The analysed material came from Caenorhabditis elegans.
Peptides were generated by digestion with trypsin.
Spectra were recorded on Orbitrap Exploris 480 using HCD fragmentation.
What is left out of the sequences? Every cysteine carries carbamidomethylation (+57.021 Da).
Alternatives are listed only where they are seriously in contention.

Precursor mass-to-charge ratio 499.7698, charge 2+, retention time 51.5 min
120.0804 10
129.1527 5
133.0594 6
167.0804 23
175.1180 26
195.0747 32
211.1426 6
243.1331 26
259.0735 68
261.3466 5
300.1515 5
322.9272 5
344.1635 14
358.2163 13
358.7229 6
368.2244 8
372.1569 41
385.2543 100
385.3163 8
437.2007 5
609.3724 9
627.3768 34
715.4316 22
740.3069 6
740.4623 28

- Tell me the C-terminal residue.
  Arginine (R).

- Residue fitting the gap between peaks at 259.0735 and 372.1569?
  Gap 113.0834: leucine or isoleucine (L/I), residue mass 113.0841.

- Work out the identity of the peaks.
  y(1) = 175.1180, y(3) = 385.2543, y(5) = 627.3768, y(6) = 740.4623, b(2) = 259.0735, b(3) = 372.1569, y(3)-NH3 = 368.2244, y(5)-H2O = 609.3724, b(2)-CH4SO = 195.0747, b(4)-CH4SO = 437.2007, a(3) = 344.1635, int. LP = 211.1426, int. LE = 243.1331

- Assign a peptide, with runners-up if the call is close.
  (pyro)-QM(ox)LELPLR 0.98

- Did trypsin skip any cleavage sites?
  No missed cleavages.